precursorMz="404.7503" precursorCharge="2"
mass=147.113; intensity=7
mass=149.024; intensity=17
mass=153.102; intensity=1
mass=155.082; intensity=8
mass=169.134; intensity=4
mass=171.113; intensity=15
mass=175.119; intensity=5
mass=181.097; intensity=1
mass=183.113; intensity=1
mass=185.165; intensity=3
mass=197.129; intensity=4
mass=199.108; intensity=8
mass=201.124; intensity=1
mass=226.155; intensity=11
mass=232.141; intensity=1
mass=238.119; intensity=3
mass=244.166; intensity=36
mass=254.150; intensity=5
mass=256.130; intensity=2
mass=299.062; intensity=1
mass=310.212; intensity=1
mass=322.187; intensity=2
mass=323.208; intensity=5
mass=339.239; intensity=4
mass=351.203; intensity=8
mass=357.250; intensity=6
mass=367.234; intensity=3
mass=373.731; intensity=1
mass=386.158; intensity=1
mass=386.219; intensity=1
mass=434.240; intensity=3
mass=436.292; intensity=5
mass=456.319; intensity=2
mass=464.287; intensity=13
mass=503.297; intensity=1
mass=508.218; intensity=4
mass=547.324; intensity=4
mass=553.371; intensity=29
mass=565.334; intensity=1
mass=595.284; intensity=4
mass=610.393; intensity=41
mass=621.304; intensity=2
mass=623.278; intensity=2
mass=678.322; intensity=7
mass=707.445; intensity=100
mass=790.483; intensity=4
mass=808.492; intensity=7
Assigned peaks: 147.113 y1; 244.166 y2; 357.250 y3; 456.319 y4; 553.371 y5; 610.393 y6; 707.445 y7; 199.108 b2; 256.130 b3; 565.334 b6; 226.155 y2-H2O; 339.239 y3-H2O; 181.097 b2-H2O; 238.119 b3-H2O; 434.240 b5-H2O; 547.324 b6-H2O; 171.113 a2; 808.492 precursor; 155.082 int. PG; 169.134 int. PV-CO; 197.129 int. PV; 254.150 int. GPV; 310.212 int. PVL; 351.203 int. PGPV; 367.234 int. GPVL; 464.287 int. PGPVL
Hits:
1) TPGPVLPK (confident)
PTMs: none | Formula: C38H65N9O10 | Precursor error: +0.8 ppm | Intensity explained: 82% | Bonds covered: 7 of 7 | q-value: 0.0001 | Protein match: Double-stranded RNA-specific editase 1 (Adarb1, Q91ZS8) | Organism: Mus musculus | Measured neutral mass: 807.486 Da | Residues the ladder does not order: none

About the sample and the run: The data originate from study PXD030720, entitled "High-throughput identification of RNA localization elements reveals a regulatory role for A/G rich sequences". Origin (species): Mus musculus. The sample: material: RNA pull-down eluate from differentiated neuronal cell lysate; extract: desthiobiotinylated RNA affinity purification. The proteins had been digested by trypsin. These spectra were measured on Q Exactive HF. Note that fragments of known charge are reported as if singly charged.